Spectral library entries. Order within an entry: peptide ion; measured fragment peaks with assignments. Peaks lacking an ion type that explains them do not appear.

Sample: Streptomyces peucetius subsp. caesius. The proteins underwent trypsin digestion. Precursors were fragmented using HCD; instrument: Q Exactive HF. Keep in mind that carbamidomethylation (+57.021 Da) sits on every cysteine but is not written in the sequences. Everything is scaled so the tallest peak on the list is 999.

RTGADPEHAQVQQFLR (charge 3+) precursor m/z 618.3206
158.092 87 b(3)++
175.120 475 y(1)
187.072 84 AD internal
209.104 124 HA internal
288.203 82 y(2)
364.161 106 PEH internal
432.703 275 b(8)++
435.270 69 y(3)
468.222 81 b(9)++
484.213 152 b(5)-NH3
501.242 999 b(5)
532.247 136 b(10)++
563.811 222 y(9)++
676.853 123 y(11)++
691.391 218 y(5)
727.334 461 b(7)
864.398 60 b(8)
918.520 414 y(7)
972.524 75 y(8)-NH3
989.556 468 y(8)
Assignment confidence: near certain

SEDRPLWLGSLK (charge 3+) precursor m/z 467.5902
102.056 117 imm E
129.103 682 y(1)-H2O
130.087 404 y(1)-NH3
147.113 590 y(1)
159.092 999 imm W
189.087 556 a(2)
217.082 198 b(2)
240.135 157 LGS-H2O internal
258.145 110 LGS internal
260.197 273 y(2)
386.239 175 y(4)-H2O
404.251 591 y(4)
488.210 238 b(4)
517.336 446 y(5)
535.330 117 y(9)++
592.846 294 y(10)++
670.350 287 a(6)
698.348 371 b(6)
703.417 176 y(6)
856.430 126 a(7)
884.430 223 b(7)
Assignment confidence: near certain

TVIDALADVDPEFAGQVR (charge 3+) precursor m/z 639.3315
157.133 132 AL-CO internal
158.093 97 y(1)-NH3
159.076 67 DA-CO internal
173.129 709 a(2)
175.119 397 y(1)
183.113 75 b(2)-H2O
185.092 79 DP-CO internal
185.127 144 AL internal
187.071 164 DA internal
187.107 154 DV-CO internal
199.108 354 PE-CO internal
201.123 368 b(2)
213.087 121 DP internal
213.159 110 VI internal
215.103 149 DV internal
227.102 379 PE internal
229.119 173 ID internal
257.124 85 AGQ internal
300.155 525 IDA internal
342.128 65 DPE internal
371.190 118 DALA internal
374.168 107 PEF internal
452.237 166 y(8)++
459.268 510 y(4)
482.259 227 b(5)-H2O
500.269 160 b(5)
530.304 540 y(5)
595.350 113 b(6)-H2O
613.355 119 b(6)
677.372 935 y(6)
799.418 88 b(8)
806.412 386 y(7)
903.468 999 y(8)
1018.492 147 y(9)
Assignment confidence: near certain

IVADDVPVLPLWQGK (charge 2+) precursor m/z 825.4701
129.103 96 y(1)-H2O
159.092 68 imm W
169.134 123 VP-CO internal
171.113 57 VA internal
183.150 54 LP-CO internal
185.165 631 a(2)
187.072 80 AD internal
187.108 75 y(2)-NH3
197.129 179 VP internal
204.135 54 y(2)
211.144 88 LP internal
213.160 482 b(2)
215.103 80 DV internal
284.197 74 b(3)
286.139 72 VAD internal
302.098 342 ADD internal
310.213 136 PVL internal
314.179 74 y(3)-H2O
315.169 58 y(3)-NH3
330.130 118 DDV internal
332.194 124 y(3)
397.222 128 PLW internal
399.223 53 b(4)
401.167 356 VADD internal
486.255 63 a(5)
496.240 59 b(5)-H2O
514.250 232 b(5)
518.273 241 y(4)
520.349 55 PVLPL internal
525.282 169 PLWQ internal
706.430 96 PVLPLW internal
711.382 55 y(6)-NH3
728.410 977 y(6)
841.491 188 y(7)
1037.615 999 y(9)
1136.678 48 y(10)
1366.732 50 y(12)
1437.758 72 y(13)
Assignment confidence: near certain

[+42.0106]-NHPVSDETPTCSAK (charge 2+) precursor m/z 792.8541
110.072 999 imm H
129.103 44 y(1)-H2O
147.113 64 y(1)
218.150 47 y(2)
235.118 46 HP internal
266.124 89 a(2)
276.108 71 b(2)-H2O
277.093 65 b(2)-NH3
294.120 524 b(2)
334.187 39 HPV internal
391.174 38 b(3)
646.293 64 y(12)++
663.315 274 y(6)
705.819 95 y(13)-H2O++
714.824 70 y(13)++
764.358 118 y(7)
784.350 81 precursor-NH3++
893.409 74 y(8)
922.398 56 b(8)
1095.467 210 y(10)
1194.535 68 y(11)
1291.584 553 y(12)
Assignment confidence: near certain

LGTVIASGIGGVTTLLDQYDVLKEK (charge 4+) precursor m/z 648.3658
183.113 225 TV-H2O internal
185.092 372 TT-H2O internal
187.144 587 TL-CO internal
197.128 209 TL-H2O internal
201.124 372 TV internal
203.102 340 TT internal
213.160 202 VI internal
214.120 159 GGV internal
215.140 407 TL internal
244.093 171 DQ internal
254.150 500 b(3)-H2O
258.145 643 y(2)-H2O
272.161 272 b(3)
276.156 322 y(2)
315.167 278 SGIG internal
329.181 173 IASG internal
353.221 384 b(4)-H2O
371.229 272 b(4)
404.250 549 y(3)
466.305 157 b(5)-H2O
517.337 526 y(4)
522.181 173 DQYD internal
569.303 160 y(9)++
616.403 381 y(5)
625.838 323 y(10)++
681.392 672 b(8)-H2O
682.383 599 y(11)++
699.404 254 b(8)
731.438 400 y(6)
732.897 166 y(12)++
783.423 560 y(13)++
889.981 294 y(16)++
890.480 456 y(16)++ M+1
894.492 421 y(7)
1005.524 173 y(8)-NH3
1022.549 418 y(8)
1137.580 999 y(9)
1250.661 892 y(10)
1363.736 320 y(11)
1464.792 169 y(12)
1565.848 167 y(13)
Assignment confidence: near certain